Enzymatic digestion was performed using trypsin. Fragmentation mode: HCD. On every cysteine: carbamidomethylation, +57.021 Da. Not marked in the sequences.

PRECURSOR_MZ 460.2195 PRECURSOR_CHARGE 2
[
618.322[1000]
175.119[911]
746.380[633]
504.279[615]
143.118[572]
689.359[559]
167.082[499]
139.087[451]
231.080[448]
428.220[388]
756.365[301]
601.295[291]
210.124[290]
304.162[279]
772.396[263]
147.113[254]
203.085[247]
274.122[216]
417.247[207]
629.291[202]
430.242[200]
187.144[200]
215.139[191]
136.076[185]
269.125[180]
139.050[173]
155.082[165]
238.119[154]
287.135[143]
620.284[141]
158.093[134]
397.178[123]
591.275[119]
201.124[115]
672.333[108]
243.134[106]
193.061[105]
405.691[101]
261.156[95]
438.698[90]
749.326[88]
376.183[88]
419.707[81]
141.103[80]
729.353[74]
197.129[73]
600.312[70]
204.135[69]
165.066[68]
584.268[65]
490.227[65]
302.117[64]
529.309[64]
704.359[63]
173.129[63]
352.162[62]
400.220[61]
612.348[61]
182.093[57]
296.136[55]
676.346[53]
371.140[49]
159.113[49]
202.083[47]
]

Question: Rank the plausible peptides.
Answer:
1) (ac)-MGANSLER: 99%

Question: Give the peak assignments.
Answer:
158.093	y1-NH3
173.129	internal SL-CO
175.119	y1
201.124	internal SL
202.083	internal NS
203.085	a2
215.139	internal LE-CO
231.080	b2
243.134	internal LE
274.122	a3
287.135	y2-NH3
302.117	b3
304.162	y2
400.220	y3-NH3
417.247	y3
504.279	y4
600.312	y5-H2O
601.295	y5-NH3
618.322	y5
672.333	y6-NH3
689.359	y6
729.353	y7-NH3
746.380	y7

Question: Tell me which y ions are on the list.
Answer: y1, y2, y3, y4, y5, y6 and y7.

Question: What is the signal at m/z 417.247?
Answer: The ion y3 gives the peak at m/z 417.247; it corresponds to the last 3 residues (LER), charge 1+.

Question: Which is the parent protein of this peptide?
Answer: Heterogeneous nuclear ribonucleoprotein M (HNRNPM, P52272), residues 571 to 578.